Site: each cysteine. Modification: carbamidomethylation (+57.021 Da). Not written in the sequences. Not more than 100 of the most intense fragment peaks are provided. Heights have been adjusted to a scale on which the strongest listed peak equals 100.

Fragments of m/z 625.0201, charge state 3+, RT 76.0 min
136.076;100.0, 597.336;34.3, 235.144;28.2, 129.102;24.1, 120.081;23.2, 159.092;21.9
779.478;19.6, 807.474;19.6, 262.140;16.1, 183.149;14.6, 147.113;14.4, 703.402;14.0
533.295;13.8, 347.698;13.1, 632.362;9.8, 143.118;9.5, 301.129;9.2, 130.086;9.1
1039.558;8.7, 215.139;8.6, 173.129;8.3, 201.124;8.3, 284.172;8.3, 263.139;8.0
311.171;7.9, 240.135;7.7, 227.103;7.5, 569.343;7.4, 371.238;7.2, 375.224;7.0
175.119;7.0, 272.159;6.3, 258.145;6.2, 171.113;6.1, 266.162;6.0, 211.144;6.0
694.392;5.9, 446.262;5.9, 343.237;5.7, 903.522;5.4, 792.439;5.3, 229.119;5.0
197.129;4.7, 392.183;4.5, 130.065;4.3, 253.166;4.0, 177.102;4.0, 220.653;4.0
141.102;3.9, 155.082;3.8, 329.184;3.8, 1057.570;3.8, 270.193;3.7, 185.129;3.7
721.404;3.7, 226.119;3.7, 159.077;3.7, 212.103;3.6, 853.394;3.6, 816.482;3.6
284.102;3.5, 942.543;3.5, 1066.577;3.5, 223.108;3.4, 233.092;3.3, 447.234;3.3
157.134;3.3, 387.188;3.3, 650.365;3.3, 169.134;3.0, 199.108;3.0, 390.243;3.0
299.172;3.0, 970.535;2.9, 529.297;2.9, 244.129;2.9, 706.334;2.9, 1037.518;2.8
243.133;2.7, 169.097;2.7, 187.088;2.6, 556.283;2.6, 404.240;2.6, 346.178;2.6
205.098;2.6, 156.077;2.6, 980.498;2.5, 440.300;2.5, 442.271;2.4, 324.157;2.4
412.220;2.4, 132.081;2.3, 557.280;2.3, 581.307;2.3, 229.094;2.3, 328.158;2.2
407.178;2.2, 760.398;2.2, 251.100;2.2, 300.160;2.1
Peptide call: LRTPEPIYSLAVSAIDK, 99%
Mods: none; Error: +1.5 ppm; Matched intensity: 63%; Taxon: Treponema denticola
Fragment matches: 129.102 -> y1-18, 130.086 -> y1-17, 136.076 -> Y immonium, 143.118 -> int AV-28, 147.113 -> y1, 157.134 -> int LA-28, 159.077 -> int SA, 171.113 -> int AV, 173.129 -> int SL-28, 183.149 -> int PI-28, 185.129 -> int LA, 199.108 -> int TP, 201.124 -> int SL, 211.144 -> int PI, 227.103 -> int PE, 229.119 -> int ID, 244.129 -> y2-18, 253.166 -> b2-17, 258.145 -> y5-18(2+), 262.140 -> y2, 270.193 -> b2, 272.159 -> int SLA, 299.172 -> b5(2+), 324.157 -> int PEP, 329.184 -> int AVSA, 347.698 -> b6(2+), 371.238 -> b3, 375.224 -> y3, 387.188 -> int SAID, 404.240 -> b7(2+), 446.262 -> y4, 533.295 -> y5, 569.343 -> a5, 597.336 -> b5, 632.362 -> y6, 694.392 -> b6, 703.402 -> y7, 779.478 -> a7, 807.474 -> b7, 816.482 -> y8, 903.522 -> y9, 942.543 -> a8, 970.535 -> b8, 1039.558 -> b9-18, 1057.570 -> b9, 1066.577 -> y10

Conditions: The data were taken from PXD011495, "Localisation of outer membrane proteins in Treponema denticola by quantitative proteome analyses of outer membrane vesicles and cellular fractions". The sample under study is from Treponema denticola ATCC 35405. Cleaved with trypsin. MS2 spectra: HCD, acquired on Q Exactive.